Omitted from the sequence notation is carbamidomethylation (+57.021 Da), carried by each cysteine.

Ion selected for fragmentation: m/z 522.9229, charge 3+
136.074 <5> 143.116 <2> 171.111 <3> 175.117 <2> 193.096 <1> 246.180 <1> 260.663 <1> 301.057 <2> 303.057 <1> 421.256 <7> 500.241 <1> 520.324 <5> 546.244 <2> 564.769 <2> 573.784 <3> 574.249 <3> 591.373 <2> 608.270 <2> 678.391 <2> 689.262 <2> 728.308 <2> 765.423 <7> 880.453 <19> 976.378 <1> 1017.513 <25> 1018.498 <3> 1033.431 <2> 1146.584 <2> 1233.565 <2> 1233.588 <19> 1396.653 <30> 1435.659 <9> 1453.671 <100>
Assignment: LGYSEHDSSAVFVR (99%)
PTMs: none
Calculated monoisotopic mass: 1565.7474 Da
Precursor error: -0.4 ppm
Share of listed intensity explained: 90%
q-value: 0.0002
Protein: Cytokine-like nuclear factor N-PAC (Ndf, Q8T079)
Residues: 586-599
Species: Drosophila melanogaster
Residues the ladder does not order: F12-V13
Fragment assignments:
imm. Y	136.074
a(2)	143.116
b(2)	171.111
y(1)	175.117
y(4)^2	260.663
y(3)	421.256
y(4)	520.324
y(10)-H2O^2	564.769
y(10)^2	573.784
y(5)	591.373
y(6)	678.391
y(7)	765.423
y(8)	880.453
y(9)	1017.513
y(11)	1233.588
y(12)	1396.653
y(13)-H2O	1435.659
y(13)	1453.671

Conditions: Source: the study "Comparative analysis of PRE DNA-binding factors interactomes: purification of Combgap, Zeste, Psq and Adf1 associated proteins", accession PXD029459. Species of origin: Drosophila melanogaster. Sample details: strain: S2 cells; material: nuclear extract; extract: immunoprecipitation eluate. Proteins were proteolysed with trypsin. For these measurements the instrument was Orbitrap Fusion Lumos.